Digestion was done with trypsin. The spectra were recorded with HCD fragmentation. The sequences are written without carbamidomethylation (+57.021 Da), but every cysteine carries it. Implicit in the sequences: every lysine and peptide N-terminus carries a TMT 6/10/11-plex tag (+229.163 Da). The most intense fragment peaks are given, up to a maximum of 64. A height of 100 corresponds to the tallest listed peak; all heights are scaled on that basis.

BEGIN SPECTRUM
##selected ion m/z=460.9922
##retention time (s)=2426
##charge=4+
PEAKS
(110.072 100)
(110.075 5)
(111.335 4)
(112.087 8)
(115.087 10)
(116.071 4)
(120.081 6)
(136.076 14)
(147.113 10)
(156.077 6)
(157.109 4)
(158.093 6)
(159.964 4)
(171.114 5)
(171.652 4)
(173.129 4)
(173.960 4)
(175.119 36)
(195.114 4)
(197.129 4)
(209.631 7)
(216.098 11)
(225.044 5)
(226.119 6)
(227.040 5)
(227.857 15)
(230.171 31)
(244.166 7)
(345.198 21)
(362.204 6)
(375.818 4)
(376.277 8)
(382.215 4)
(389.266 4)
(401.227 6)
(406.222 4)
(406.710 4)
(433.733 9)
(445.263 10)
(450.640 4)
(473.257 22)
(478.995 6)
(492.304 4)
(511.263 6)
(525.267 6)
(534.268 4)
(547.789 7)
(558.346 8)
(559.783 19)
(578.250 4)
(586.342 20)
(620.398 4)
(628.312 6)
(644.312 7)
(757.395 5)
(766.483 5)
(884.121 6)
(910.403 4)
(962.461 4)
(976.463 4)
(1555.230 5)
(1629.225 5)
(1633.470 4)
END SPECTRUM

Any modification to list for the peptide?
No reportable modification.

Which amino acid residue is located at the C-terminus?
The residue is arginine (R).

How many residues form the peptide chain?
It contains 13 residues.

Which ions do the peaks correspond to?
175.119 [y1+ +R], 209.631 [y3++ +SR], 559.783 [y9++], 628.312 [y10++ +H], 345.198 [b1+ +D], 473.257 [b2+ +Q], 586.342 [b3+ +I], 362.204 [b4++ +H], 534.268 [b7++ +SQE], 157.109 [y1-H2O+], 158.093 [y1-NH3+], 401.227 [y3-NH3+], 644.312 [y5-NH3+], 757.395 [y6-NH3+], 525.267 [b7-H2O++], 445.263 [a2+], 558.346 [a3+], 216.098 [internal SQ], 110.072 [immonium H], 112.087 [immonium R-NH3], 230.171 [whole tag]

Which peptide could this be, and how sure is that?
DQIHSQEINESRR (firm)

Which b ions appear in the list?
b1, b2, b3, b4 and b7.